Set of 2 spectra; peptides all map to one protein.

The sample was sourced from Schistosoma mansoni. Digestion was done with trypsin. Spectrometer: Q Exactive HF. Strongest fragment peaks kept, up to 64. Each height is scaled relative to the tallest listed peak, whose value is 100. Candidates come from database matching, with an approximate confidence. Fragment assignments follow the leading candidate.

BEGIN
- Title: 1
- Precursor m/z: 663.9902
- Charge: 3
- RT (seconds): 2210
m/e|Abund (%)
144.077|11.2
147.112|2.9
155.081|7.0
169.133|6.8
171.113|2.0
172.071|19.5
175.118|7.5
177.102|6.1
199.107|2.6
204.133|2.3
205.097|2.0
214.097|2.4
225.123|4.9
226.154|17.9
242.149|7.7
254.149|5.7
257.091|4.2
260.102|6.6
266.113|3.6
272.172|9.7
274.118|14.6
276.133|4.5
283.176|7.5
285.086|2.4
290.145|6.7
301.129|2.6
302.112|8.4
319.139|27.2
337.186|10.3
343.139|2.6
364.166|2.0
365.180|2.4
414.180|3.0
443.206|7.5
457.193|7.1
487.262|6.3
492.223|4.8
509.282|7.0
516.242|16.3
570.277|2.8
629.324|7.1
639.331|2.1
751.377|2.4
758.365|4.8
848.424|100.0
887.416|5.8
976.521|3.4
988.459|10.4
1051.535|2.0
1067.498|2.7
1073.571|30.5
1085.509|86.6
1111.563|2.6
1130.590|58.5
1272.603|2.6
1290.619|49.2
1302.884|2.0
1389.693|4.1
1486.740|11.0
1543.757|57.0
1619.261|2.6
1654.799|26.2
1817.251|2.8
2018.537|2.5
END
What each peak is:
* 175.118 = y1
* 272.172 = y2
* 487.262 = y4
* 751.377 = y6
* 848.424 = y7
* 976.521 = y8
* 1073.571 = y9
* 1130.590 = y10
* 1290.619 = y11
* 1389.693 = y12
* 1486.740 = y13
* 1543.757 = y14
* 172.071 = b2
* 319.139 = b3
* 1272.603 = y11-18
* 1654.799 = y15-17
* 301.129 = b3-18
* 302.112 = b3-17
* 144.077 = a2
* 155.081 = int. GP
* 171.113 = int. PT-28
* 177.102 = int. GF-28
* 199.107 = int. PT
* 205.097 = int. GF
* 226.154 = int. PK
* 254.149 = int. GPV
* 276.133 = int. FQ
* 283.176 = int. GPK
* 414.180 = int. GPVC(+57.02)
* 443.206 = int. C(+57.02)GPK
* 639.331 = int. PVC(+57.02)GPK
Top hit: NGFQGPVC(+57.02)GPKPTYSQPR
Reliability: 99%
Could also be: none close
Likely co-fragmented peptide: LQPTEEIPEDR (2+, m/z 663.83): b2 242.149, y2 290.145, y4 516.242, y5 629.324, y6 758.365, y8 988.459, y9 1085.509

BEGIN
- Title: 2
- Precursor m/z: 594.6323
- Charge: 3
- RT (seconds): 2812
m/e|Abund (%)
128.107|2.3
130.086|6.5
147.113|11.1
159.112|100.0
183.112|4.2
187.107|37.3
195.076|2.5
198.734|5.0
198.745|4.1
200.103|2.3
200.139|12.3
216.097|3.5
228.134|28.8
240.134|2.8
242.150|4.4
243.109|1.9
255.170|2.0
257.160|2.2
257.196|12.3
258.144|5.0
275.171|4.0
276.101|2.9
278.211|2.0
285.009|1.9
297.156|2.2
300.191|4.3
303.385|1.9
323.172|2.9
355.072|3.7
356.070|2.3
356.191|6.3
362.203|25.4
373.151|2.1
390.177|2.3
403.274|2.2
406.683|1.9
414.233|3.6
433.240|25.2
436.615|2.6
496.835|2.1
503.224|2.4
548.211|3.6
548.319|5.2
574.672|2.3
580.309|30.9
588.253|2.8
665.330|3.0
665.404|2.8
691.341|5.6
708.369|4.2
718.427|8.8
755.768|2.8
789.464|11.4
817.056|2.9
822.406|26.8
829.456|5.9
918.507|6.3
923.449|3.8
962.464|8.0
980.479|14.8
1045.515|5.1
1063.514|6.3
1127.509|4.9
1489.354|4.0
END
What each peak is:
* 147.113 = y1
* 275.171 = y2
* 362.203 = y3
* 433.240 = y4
* 580.309 = y5
* 708.369 = y6
* 822.406 = y7
* 923.449 = y8
* 980.479 = y9
* 1127.509 = y10
* 187.107 = b2
* 300.191 = b3
* 414.233 = b4
* 130.086 = y1-17
* 257.160 = y2-18
* 258.144 = y2-17
* 691.341 = y6-17
* 962.464 = y9-18
* 1063.514 = y10-64
* 159.112 = a2
* 200.139 = int. IN-28
* 216.097 = int. TN
* 228.134 = int. IN
* 242.150 = int. LQ
* 243.109 = int. NQ
* 276.101 = int. QM(+15.99)
* 356.191 = int. NLQ
* 390.177 = int. NQF
* 503.224 = int. NLQM(+15.99)
Top hit: SVINLQM(+15.99)GTNQFASQK
Reliability: 99%
Could also be: none close

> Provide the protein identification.
Calponin (A0A3Q0KL35).

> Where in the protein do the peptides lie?
NGFQGPVCGPKPTYSQPR (145-162), SVINLQMGTNQFASQK (252-267).

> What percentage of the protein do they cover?
9% of the sequence (34 out of 361 residues).